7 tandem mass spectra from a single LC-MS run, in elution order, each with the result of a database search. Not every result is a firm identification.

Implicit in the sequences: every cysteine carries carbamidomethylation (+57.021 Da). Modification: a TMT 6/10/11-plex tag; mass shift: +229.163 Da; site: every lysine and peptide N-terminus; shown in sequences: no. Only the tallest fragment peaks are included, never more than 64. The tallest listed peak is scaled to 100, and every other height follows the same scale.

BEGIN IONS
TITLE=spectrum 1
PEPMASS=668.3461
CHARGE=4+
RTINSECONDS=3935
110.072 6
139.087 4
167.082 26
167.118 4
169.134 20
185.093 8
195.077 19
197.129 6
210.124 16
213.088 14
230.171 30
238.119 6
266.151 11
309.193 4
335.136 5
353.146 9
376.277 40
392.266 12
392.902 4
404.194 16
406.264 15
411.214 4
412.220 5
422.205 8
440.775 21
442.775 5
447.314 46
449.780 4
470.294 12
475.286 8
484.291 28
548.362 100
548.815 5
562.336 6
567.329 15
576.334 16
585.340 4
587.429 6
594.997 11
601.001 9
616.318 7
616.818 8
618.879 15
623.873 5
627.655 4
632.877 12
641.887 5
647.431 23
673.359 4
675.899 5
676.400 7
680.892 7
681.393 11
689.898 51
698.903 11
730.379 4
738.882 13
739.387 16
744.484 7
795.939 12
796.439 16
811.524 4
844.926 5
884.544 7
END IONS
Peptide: KSHSS(+79.97)PSLNPDAS(+79.97)PVTAK, fair, 70%; or KSHS(+79.97)SPSLNPDAS(+79.97)PVTAK, speculative, 25%
Same sequence; the site is what is uncertain.
Identified fragments for the first candidate: 110.072 imm. H, 167.082 internal PS-18, 169.134 internal PV-28, 185.093 internal PS, 197.129 internal PV, 213.088 internal PD, 230.171 whole tag, 376.277 y1, 406.264 b3^2, 412.220 internal PSLN, 440.775 b4-18^2, 442.775 y7-98^2, 447.314 y2, 449.780 b4^2, 484.291 b5-98^2, 548.362 y3, 548.815 y9-98^2, 576.334 b7-98^2, 587.429 b1, 616.318 b7-18^2, 616.818 b7-18^2 M+1, 632.877 b8-98^2, 647.431 y4, 689.898 b9-98^2, 730.379 b9-17^2, 738.882 b9^2, 739.387 b9^2 M+1, 744.484 y5, 795.939 b11-98^2, 796.439 b11-98^2 M+1, 811.524 b3, 844.926 b11^2, 884.544 y7-98

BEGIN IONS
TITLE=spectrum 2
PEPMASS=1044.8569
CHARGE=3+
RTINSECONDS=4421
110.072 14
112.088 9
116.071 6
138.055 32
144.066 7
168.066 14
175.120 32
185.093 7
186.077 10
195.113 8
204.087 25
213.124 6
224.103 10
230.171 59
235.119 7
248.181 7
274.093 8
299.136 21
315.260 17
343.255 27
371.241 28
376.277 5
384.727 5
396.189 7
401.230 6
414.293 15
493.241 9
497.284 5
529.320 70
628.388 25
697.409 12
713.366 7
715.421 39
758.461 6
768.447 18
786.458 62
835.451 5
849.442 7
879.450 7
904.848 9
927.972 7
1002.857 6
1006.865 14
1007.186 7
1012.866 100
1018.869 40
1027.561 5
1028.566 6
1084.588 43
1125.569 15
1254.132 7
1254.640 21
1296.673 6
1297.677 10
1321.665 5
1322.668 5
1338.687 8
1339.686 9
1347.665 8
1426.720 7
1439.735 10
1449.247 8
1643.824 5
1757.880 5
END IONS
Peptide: LADVSAPSGGPPPPHSPYSGPPSRGS(+79.97)PVR, fair, 70%; or LADVSAPSGGPPPPHS(+79.97)PYSGPPSRGSPVR, speculative, 15%; or something else, speculative, 15%
Same sequence; the site is what is uncertain.
Identified fragments for the first candidate: 110.072 imm. H, 112.088 imm. R-17, 175.120 y1, 185.093 internal PS, 195.113 internal PP, 230.171 whole tag, 235.119 internal PH, 299.136 internal PSGG, 315.260 a1, 343.255 b1, 371.241 y3, 396.189 internal PSGGP, 414.293 b2, 493.241 internal PSGGPP, 497.284 y5-98, 529.320 b3, 628.388 b4, 697.409 b5-18, 713.366 y14-98^2, 715.421 b5, 758.461 a6, 768.447 b6-18, 786.458 b6, 1027.561 b9, 1028.566 b9 M+1, 1084.588 b10, 1338.687 y13-98, 1339.686 y13-98 M+1

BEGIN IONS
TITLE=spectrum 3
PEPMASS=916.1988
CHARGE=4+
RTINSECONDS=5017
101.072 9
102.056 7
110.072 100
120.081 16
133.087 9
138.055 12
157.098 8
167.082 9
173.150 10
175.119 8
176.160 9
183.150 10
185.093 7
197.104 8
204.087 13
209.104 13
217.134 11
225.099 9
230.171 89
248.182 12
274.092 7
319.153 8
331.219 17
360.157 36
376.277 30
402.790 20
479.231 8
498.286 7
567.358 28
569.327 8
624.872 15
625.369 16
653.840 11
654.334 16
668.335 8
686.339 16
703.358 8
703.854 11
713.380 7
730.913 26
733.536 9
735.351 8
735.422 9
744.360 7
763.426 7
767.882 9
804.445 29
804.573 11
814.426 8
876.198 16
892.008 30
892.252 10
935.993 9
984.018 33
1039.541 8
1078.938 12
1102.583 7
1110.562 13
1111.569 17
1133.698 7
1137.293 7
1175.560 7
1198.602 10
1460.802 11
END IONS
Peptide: M(+15.99)GQAGS(+79.97)TISNSHAQPFDFPDDSQNAKK, tentative, 45%; or M(+15.99)GQAGST(+79.97)ISNSHAQPFDFPDDSQNAKK, speculative, 20%; or M(+15.99)GQAGSTISNS(+79.97)HAQPFDFPDDSQNAKK, speculative, 15%; or M(+15.99)GQAGSTIS(+79.97)NSHAQPFDFPDDSQNAKK, speculative, 10%
Same sequence; the site is what is uncertain.
Identified fragments for the first candidate: 101.072 imm. Q, 110.072 imm. H, 120.081 imm. F, 230.171 whole tag, 360.157 internal PFD, 376.277 y1, 402.790 y3^2, 498.286 b3-64, 567.358 y6^2, 569.327 b4-64, 624.872 y7^2, 625.369 y7^2 M+1, 730.913 y9^2, 733.536 y2, 735.351 b13-98^2, 804.445 y10^2, 804.573 y3, 984.018 y13^2, 1039.541 y14-17^2, 1133.698 y6, 1460.802 y9

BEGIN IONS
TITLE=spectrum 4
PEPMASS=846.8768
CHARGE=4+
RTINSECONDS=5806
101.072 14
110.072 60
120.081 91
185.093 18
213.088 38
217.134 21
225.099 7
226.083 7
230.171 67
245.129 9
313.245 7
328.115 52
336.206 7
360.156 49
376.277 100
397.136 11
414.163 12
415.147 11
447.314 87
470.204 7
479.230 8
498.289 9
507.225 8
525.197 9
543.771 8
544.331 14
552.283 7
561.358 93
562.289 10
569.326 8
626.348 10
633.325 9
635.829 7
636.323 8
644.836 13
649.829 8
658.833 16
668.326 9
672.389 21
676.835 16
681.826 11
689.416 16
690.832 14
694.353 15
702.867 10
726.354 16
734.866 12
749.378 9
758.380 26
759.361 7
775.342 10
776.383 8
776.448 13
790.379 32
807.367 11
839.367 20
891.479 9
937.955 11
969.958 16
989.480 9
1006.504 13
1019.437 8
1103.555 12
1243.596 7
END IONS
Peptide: M(+15.99)GQAGS(+79.97)TIS(+79.97)NSHAQPFDFPDDSQNAK, speculative, 30%; or M(+15.99)GQAGS(+79.97)TISNS(+79.97)HAQPFDFPDDSQNAK, speculative, 30%; or M(+15.99)GQAGS(+79.97)T(+79.97)ISNSHAQPFDFPDDSQNAK, speculative, 20%; or M(+15.99)GQAGST(+79.97)IS(+79.97)NSHAQPFDFPDDSQNAK, speculative, 5%
Same sequence; the site is what is uncertain.
Identified fragments for the first candidate: 101.072 imm. Q, 110.072 imm. H, 120.081 imm. F, 185.093 internal PD-28, 213.088 internal PD, 217.134 internal PF-28, 225.099 internal SH, 230.171 whole tag, 245.129 internal PF, 328.115 internal PDD, 360.156 internal PFD, 376.277 y1, 415.147 internal PDDS, 447.314 y2, 498.289 b3-64, 507.225 internal PFDF, 543.771 y8-17^2, 544.331 y3-17, 552.283 y8^2, 561.358 y3, 562.289 b3, 569.326 b4-64, 626.348 b5-64, 633.325 b4, 672.389 y4-17, 689.416 y4, 775.342 b13-98^2, 776.448 y5, 839.367 b14-98^2, 891.479 y6, 989.480 y7-17, 1006.504 y7, 1103.555 y8

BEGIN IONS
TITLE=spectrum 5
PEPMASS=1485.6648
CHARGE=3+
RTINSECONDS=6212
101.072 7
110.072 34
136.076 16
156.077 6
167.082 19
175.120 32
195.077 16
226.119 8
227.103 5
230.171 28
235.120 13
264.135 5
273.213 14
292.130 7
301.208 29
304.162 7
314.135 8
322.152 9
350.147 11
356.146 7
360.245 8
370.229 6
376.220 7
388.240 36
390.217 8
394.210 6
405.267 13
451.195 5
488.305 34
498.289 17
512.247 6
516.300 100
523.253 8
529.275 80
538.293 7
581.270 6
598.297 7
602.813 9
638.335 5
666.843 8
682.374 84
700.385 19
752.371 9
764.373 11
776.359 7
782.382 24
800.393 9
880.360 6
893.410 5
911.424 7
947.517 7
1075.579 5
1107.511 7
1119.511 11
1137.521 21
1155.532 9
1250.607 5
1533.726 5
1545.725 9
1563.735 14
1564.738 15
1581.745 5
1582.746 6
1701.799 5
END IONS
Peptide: ASQPS(+79.97)PPAQEAGYSTLAQSYTPDHPSELPEEPSS(+79.97)PQER, good, 90%
Mods: phosphorylation on S5 and phosphorylation on S34
Identified fragments: 101.072 imm. Q, 110.072 imm. H, 136.076 imm. Y, 175.120 y1, 226.119 internal QP, 227.103 internal PE, 230.171 whole tag, 235.120 internal HP, 273.213 a1, 292.130 internal AGY, 301.208 b1, 304.162 y2, 314.135 internal TPD, 322.152 internal HPS, 350.147 internal PDH, 356.146 internal PEE, 360.245 a2, 370.229 b2-18, 388.240 b2, 394.210 internal PPAQ, 451.195 internal TPDH, 488.305 a3, 498.289 b3-18, 512.247 y4-17, 516.300 b3, 523.253 internal PPAQE, 529.275 y4, 598.297 y5-98, 682.374 b5-98, 782.382 y7-98, 880.360 y7, 911.424 y8-98, 947.517 b8-98, 1075.579 b9-98, 1137.521 y10-98, 1250.607 y11-98, 1563.735 y14-98, 1564.738 y14-98 M+1

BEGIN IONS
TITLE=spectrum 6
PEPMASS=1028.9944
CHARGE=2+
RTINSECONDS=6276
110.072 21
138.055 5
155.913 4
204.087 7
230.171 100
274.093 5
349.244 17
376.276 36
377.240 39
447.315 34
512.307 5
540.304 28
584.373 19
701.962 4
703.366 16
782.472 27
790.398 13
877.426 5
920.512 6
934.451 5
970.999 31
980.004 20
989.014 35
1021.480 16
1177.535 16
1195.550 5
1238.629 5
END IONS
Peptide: FYYSSGSSS(+79.97)PTHAK, good, 85%; or FYYSSGSS(+79.97)SPTHAK, speculative, 10%
Same sequence; the site is what is uncertain.
Mods: phosphorylation on S9
Identified fragments for the first candidate: 110.072 imm. H, 230.171 whole tag, 349.244 a1, 376.276 y1, 377.240 b1, 447.315 y2, 512.307 a2, 540.304 b2, 584.373 y3, 703.366 b3, 782.472 y5, 790.398 b4, 877.426 b5, 934.451 b6, 980.004 parent-98^2, 1021.480 b7, 1177.535 b9-98

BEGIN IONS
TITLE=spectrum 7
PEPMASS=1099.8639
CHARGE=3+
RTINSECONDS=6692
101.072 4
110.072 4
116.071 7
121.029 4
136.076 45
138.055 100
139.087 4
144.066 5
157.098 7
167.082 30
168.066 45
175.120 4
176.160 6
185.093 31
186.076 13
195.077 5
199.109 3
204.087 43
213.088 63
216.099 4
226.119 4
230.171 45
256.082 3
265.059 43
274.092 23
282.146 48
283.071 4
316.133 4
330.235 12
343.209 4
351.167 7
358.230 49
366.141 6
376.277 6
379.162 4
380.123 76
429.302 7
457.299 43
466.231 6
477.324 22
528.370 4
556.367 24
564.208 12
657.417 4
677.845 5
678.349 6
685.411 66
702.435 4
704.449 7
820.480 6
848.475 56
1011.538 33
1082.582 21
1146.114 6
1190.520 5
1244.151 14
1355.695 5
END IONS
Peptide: QVVEYYASQGISPGAPRPSTPAM(+15.99)TPSPS(+79.97)P, good, 85%; or something else, speculative, 15%
Mods: oxidation on M23 and phosphorylation on S28
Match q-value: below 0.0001
Identified fragments: 101.072 imm. Q, 116.071 y1, 136.076 imm. Y, 185.093 y2-98, 199.109 internal TP, 216.099 internal SQ, 226.119 internal PGA, 230.171 whole tag, 265.059 y2-18, 282.146 y3-98, 283.071 y2, 316.133 internal PAM(+15.99), 330.235 a1, 358.230 b1, 380.123 y3, 429.302 a2, 457.299 b2, 466.231 y5-98, 528.370 a3, 556.367 b3, 564.208 y5, 657.417 a4, 685.411 b4, 820.480 a5, 848.475 b5, 1011.538 b6, 1082.582 b7

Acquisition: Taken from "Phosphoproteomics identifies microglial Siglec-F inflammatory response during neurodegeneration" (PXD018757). The analysed material came from Mus musculus. Experimental condition: method: TMT labelled, phosphopeptide enrichment, LC-MS/MS. Proteins were proteolysed with trypsin. The fragments were produced by HCD.